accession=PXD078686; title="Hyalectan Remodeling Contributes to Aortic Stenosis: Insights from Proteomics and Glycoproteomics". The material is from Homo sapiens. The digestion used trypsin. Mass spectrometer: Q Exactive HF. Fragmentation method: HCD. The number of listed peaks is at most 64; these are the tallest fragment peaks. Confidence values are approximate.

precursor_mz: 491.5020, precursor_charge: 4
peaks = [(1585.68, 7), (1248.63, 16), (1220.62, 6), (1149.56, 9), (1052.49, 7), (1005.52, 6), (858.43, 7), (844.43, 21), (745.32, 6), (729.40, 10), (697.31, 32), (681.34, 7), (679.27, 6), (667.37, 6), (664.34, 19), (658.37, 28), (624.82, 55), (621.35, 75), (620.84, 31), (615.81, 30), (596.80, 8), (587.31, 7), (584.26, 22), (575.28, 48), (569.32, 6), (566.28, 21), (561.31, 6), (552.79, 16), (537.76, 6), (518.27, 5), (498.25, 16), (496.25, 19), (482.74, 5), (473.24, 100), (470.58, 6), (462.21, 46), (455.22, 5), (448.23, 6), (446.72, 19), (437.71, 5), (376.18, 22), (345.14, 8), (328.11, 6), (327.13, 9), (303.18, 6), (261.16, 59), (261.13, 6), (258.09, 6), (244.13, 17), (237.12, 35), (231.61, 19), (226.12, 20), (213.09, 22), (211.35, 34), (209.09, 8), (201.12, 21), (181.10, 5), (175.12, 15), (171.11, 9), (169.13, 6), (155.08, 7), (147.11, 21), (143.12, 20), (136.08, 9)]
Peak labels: [(147.11, "y1 +K"), (261.16, "y2 +N"), (376.18, "y3 +D"), (473.24, "y4 +P"), (237.12, "y4++"), (496.25, "b9++"), (552.79, "b10++ +I"), (1248.63, "b12 +SG"), (624.82, "b12++"), (244.13, "y2-NH3"), (455.22, "y4-H2O"), (584.26, "y5-H2O"), (587.31, "b11-H2O++"), (615.81, "b12-H2O++"), (169.13, "a2"), (327.13, "PDN internal")]
Proposed sequence: VPGHEDRVTISGLEPDNK (0.90)
Modifications: none
Error: -0.9 ppm
Cleavages seen: 7 of 17
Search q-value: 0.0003
Source protein: Tenascin-X (TNXB, P22105)
Residues: 2349-2366
Taxon: Homo sapiens
Precursor neutral mass: 1961.979 Da